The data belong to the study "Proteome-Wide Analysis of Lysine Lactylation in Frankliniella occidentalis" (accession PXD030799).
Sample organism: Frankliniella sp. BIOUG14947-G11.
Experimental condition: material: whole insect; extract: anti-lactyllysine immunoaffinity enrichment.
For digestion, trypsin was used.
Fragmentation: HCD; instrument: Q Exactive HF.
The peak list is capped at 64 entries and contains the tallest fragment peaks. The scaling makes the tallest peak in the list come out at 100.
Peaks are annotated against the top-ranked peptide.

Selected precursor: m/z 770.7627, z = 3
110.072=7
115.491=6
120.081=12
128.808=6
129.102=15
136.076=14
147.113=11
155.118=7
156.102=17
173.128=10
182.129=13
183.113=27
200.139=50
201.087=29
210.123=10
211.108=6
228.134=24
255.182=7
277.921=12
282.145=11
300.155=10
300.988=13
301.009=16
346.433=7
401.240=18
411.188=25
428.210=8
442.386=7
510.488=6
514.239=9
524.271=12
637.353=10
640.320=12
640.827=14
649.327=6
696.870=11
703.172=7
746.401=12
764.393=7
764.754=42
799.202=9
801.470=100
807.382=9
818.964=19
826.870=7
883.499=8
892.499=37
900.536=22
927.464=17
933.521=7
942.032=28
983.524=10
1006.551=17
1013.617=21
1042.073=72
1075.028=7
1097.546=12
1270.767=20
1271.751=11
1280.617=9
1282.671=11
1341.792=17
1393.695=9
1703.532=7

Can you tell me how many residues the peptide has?
Length: 21 residues.

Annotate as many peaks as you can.
y1 at 147.113 | y7 at 801.470 | y7++ at 401.240 | y8 at 900.536 | y9 at 1013.617 | y11 at 1270.767 | y12 at 1341.792 | y15++ at 818.964 | y16++ at 892.499 | y17++ at 942.032 | y18++ at 1006.551 | y19++ at 1042.073 | b2 at 228.134 | b4 at 428.210 | b11 at 1097.546 | b12++ at 649.327 | y1-H2O at 129.102 | y8-NH3 at 883.499 | y17-NH3++ at 933.521 | b2-H2O at 210.123 | b2-NH3 at 211.108 | b3-NH3 at 282.145 | b4-NH3 at 411.188 | b12-NH3 at 1280.617 | b12-H2O++ at 640.320 | b13-NH3 at 1393.695 | b13-H2O++ at 696.870 | b14-H2O++ at 746.401 | a2 at 200.139 | p-H2O+++ at 764.754 | internal AE at 201.087 | internal VAE at 300.155 | imm(H) at 110.072 | imm(F) at 120.081 | b12-H2O++ isotope at 640.827

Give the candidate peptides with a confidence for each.
QVAEVFTGHAGK[+72.0211]LVPLTETIK
Assignment confidence: 90%

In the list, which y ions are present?
y1, y7, y8, y9, y11, y12, y15, y16, y17, y18 and y19.